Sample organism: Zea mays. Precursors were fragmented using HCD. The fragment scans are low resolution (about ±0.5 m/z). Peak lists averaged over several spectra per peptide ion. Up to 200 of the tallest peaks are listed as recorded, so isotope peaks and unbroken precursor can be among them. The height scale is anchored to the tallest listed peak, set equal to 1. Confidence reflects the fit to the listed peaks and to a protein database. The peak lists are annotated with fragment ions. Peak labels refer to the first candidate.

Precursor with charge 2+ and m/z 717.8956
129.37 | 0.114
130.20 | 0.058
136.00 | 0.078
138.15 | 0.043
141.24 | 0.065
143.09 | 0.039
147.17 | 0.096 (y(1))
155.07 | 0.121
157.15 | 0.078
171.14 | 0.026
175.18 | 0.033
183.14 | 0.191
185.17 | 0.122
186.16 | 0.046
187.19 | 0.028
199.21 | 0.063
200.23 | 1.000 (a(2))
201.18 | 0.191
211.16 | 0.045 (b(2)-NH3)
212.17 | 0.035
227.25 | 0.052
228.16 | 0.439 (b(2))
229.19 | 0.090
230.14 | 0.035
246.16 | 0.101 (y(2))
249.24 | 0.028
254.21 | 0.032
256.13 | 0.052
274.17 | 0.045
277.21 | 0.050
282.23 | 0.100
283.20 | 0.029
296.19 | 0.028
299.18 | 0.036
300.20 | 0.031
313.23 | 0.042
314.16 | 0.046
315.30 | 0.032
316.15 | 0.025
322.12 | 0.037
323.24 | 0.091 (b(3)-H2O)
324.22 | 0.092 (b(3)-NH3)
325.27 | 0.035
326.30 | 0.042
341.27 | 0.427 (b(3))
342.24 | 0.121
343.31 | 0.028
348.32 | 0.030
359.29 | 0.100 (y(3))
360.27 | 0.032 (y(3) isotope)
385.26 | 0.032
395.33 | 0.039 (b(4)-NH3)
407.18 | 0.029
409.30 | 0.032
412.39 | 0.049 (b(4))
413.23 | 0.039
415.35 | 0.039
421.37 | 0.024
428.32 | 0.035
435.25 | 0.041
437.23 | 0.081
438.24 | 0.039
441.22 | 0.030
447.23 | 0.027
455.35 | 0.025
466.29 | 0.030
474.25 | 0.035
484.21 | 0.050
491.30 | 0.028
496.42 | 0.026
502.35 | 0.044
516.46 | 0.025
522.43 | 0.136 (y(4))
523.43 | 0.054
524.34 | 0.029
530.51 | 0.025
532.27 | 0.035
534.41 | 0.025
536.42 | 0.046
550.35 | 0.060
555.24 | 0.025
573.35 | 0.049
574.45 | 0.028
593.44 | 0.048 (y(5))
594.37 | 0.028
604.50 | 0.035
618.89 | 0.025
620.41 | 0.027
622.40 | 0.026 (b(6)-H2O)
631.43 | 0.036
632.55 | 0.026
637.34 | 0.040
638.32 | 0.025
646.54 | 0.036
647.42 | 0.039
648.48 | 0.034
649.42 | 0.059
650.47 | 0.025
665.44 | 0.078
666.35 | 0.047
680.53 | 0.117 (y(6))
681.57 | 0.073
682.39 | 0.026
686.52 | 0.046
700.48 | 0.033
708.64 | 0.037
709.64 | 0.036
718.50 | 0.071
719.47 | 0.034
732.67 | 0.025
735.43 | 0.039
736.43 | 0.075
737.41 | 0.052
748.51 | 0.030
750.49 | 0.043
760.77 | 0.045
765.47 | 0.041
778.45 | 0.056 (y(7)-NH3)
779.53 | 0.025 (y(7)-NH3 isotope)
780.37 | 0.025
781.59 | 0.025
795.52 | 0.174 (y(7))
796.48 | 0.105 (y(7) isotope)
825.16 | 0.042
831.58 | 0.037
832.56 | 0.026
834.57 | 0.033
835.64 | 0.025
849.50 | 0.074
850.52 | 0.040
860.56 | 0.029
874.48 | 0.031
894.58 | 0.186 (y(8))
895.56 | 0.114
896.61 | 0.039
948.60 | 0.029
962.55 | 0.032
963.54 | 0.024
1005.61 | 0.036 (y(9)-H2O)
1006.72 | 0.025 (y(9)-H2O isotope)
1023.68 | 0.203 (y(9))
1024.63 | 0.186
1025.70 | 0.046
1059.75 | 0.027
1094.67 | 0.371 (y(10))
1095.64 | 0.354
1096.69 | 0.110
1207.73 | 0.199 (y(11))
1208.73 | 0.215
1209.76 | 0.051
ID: NLLAEVDSAYIVK - very strong, 99%
PTMs: none; Molecular formula: C65H107N15O21; Matched intensity: 40%